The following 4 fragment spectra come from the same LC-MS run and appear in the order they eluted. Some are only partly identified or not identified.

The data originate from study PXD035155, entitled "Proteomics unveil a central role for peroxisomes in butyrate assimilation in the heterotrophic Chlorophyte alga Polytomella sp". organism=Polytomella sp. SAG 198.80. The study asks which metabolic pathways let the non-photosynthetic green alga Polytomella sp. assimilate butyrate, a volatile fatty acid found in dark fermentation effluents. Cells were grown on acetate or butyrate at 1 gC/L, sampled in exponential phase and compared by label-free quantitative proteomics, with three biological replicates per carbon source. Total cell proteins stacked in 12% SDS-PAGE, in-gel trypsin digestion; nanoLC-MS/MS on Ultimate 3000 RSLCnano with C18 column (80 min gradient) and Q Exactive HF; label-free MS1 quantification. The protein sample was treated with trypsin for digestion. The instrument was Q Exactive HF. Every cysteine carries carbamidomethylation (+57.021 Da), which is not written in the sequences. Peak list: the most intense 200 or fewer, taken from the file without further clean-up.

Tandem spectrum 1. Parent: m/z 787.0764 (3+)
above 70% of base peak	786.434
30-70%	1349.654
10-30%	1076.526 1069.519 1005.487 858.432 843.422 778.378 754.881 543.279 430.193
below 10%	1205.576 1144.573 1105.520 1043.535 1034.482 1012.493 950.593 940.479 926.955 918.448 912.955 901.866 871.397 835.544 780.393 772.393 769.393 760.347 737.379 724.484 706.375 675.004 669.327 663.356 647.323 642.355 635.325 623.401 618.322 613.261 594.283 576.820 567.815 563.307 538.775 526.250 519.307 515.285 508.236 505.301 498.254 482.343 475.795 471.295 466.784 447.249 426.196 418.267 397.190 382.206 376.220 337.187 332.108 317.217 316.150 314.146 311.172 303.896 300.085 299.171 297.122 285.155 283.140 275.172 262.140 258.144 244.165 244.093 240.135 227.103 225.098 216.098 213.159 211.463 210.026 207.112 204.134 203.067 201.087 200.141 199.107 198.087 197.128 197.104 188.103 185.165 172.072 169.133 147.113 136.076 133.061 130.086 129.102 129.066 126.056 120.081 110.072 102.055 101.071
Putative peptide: VIIRPAGKDSDEAFSEHSTLGK via the M+2 peak
How sure: 0.99
Theoretical neutral mass: 2356.2023 Da
Intensity explained: 28%
Cleavages seen: 15 of 21
Protein match: 2-isopropylmalate synthase (PPAR00522_LOCUS18002, A0A7S0VD69)
Explained peaks: 147.11 y1 | 204.13 y2 | 317.22 y3 | 418.27 y4 | 505.30 y5 | 642.36 y6 | 858.43 y8 | 1005.49 y9 | 1076.53 y10 | 538.78 y10++ | 1205.58 y11 | 213.16 b2 | 482.34 b4 | 835.54 b8 | 950.59 b9 | 475.80 b9++ | 519.31 b10++ | 576.82 b11++ | 926.96 b17++ | 129.10 y1-H2O | 130.09 y1-NH3 | 594.28 y11-H2O++ | 466.78 b9-H2O++ | 567.82 b11-H2O++ | 918.45 b17-NH3++ | 1012.49 b19-NH3++ | 185.17 a2 | 780.39 parent-H2O+++ | 332.11 int(SDE) | 102.06 imm(E) | 110.07 imm(H) | 120.08 imm(F)

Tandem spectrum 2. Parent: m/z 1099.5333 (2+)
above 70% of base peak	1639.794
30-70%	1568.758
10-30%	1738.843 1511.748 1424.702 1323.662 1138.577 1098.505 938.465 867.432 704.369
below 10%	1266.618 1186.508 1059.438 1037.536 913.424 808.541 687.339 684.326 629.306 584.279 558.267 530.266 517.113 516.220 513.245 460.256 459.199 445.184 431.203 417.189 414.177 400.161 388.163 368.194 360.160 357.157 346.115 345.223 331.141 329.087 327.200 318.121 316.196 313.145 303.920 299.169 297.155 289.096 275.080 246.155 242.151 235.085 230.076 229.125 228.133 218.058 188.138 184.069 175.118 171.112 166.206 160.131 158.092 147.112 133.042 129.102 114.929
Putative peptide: LGCGAVAGSTGQTVAYPFDVAR via the M+1 peak
How sure: 0.99
Theoretical neutral mass: 2196.0634 Da
Intensity explained: 85%
Cleavages seen: 17 of 21
Protein match: Mitochondrial carrier protein (PPAR00522_LOCUS17416, A0A7S0YN92)
Explained peaks: 175.12 y1 | 246.16 y2 | 345.22 y3 | 704.37 y6 | 867.43 y7 | 938.47 y8 | 1037.54 y9 | 1138.58 y10 | 1323.66 y12 | 1424.70 y13 | 1511.75 y14 | 1568.76 y15 | 1639.79 y16 | 171.11 b2 | 331.14 b3 | 388.16 b4 | 459.20 b5 | 558.27 b6 | 629.31 b7 | 158.09 y1-NH3 | 229.13 y2-NH3 | 687.34 y6-NH3 | 913.42 b11-H2O | 431.20 a5 | 218.06 int(GC) | 228.13 int(GAV) | 275.08 int(GCG) | 289.10 int(CGA) | 299.17 int(GAVA) | 346.12 int(GCGA) | 133.04 imm(C(cam))

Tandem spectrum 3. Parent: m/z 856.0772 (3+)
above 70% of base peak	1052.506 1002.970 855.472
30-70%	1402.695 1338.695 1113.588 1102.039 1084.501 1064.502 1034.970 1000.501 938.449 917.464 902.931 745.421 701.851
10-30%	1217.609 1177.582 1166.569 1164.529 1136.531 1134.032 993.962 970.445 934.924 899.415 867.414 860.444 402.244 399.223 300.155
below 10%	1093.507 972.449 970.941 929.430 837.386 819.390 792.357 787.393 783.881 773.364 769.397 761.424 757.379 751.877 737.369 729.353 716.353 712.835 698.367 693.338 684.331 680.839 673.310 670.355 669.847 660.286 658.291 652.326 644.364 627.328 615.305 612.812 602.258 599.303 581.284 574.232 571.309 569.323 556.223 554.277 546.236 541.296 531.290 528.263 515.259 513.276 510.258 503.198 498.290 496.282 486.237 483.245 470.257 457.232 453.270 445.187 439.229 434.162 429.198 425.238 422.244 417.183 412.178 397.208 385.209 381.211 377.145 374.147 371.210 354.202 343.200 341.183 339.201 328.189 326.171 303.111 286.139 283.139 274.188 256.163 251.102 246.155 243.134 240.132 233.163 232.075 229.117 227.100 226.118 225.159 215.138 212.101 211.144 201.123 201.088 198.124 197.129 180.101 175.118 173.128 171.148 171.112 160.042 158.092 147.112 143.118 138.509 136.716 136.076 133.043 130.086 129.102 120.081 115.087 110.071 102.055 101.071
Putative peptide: unidentified

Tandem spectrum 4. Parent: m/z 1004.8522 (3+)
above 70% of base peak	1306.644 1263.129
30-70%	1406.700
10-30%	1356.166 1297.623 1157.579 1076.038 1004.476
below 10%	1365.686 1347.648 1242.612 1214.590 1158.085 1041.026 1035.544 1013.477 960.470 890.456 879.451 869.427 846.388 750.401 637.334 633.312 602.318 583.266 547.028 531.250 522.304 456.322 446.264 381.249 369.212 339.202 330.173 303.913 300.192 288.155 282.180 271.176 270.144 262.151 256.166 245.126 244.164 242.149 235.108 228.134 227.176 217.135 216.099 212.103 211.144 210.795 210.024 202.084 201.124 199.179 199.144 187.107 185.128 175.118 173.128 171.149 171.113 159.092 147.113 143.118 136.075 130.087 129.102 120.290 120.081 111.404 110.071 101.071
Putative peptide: VVTVSPNYATEITRDESLGVELDSFLR via the M+2 peak
How sure: 0.90
Theoretical neutral mass: 3009.5295 Da
Intensity explained: 85%
Cleavages seen: 13 of 26
Protein match: Starch synthase, chloroplastic/amyloplastic (PPAR00522_LOCUS4721, A0A7S0USV1)
Explained peaks: 175.12 y1 | 522.30 y4 | 637.33 y5 | 750.40 y6 | 879.45 y7 | 1035.54 y9 | 1076.04 y19++ | 1157.58 y20++ | 1214.59 y21++ | 1263.13 y22++ | 1306.64 y23++ | 1356.17 y24++ | 1406.70 y25++ | 199.14 b2 | 300.19 b3 | 271.18 y2-NH3 | 1297.62 y23-H2O++ | 1347.65 y24-NH3++ | 282.18 b3-H2O | 381.25 b4-H2O | 171.15 a2 | 143.12 int(LG-CO) | 171.11 int(LG) | 173.13 int(VT-CO) | 187.11 int(VS) | 201.12 int(VT) | 212.10 int(PN) | 235.11 int(YA) | 270.14 int(TVS-H2O) | 288.16 int(TVS) | 120.08 imm(F) | 136.08 imm(Y) | 1158.09 y20++ isotope